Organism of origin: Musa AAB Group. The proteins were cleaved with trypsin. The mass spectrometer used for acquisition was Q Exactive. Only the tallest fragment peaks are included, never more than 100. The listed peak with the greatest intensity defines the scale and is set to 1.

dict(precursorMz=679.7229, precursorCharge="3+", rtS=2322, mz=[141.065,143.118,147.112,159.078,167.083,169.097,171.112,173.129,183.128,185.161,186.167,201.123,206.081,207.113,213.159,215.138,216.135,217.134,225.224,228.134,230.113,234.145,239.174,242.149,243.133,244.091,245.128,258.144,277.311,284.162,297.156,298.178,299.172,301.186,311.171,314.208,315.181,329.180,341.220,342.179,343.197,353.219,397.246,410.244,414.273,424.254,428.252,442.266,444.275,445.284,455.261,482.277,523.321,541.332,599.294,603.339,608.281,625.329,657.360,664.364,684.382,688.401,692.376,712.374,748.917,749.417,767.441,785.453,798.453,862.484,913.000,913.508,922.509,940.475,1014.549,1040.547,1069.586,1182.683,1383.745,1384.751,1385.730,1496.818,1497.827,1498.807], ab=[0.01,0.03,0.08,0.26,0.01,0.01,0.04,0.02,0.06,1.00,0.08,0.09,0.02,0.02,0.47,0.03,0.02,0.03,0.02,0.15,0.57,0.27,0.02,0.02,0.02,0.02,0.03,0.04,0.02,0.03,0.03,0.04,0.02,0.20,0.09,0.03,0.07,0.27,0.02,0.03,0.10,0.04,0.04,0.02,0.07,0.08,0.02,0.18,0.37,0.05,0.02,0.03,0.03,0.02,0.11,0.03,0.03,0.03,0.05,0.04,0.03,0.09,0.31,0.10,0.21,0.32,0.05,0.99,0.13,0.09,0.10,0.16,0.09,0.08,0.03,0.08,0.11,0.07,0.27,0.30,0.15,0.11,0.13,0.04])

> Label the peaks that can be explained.
- 147.112: y1
- 234.145: y2
- 444.275: y4
- 688.401: y6
- 785.453: y7
- 922.509: y8
- 1069.586: y9
- 1182.683: y10
- 1383.745: y13
- 692.376: y13++
- 1496.818: y14
- 748.917: y14++
- 798.453: y15++
- 862.484: y17++
- 913.000: y18++
- 213.159: b2
- 314.208: b3
- 442.266: b5
- 541.332: b6
- 216.135: y2-H2O
- 767.441: y7-H2O
- 353.219: b4-H2O
- 424.254: b5-H2O
- 523.321: b6-H2O
- 185.161: a2
- 414.273: a5
- 141.065: int TG-H2O
- 143.118: int AV-CO
- 159.078: int TG
- 171.112: int AV
- 173.129: int VT-CO
- 201.123: int VT
- 217.134: int PF-CO
- 228.134: int GAV
- 230.113: int TGA
- 245.128: int PF
- 258.144: int VTG
- 298.178: int PLS
- 329.180: int VTGA
- 341.220: int GAVL
- 342.179: int PPF
- 186.167: a2 M+1
- 749.417: y14++ M+1
- 913.508: y18++ M+1
- 1384.751: y13 M+1
- 1497.827: y14 M+1

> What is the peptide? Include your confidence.
LVTGAVLGGSIFHPPFPLSK
P(correct): 99%

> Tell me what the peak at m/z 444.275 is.
The ion y4 gives the peak at m/z 444.275; it corresponds to the last 4 residues (PLSK), charge 1+.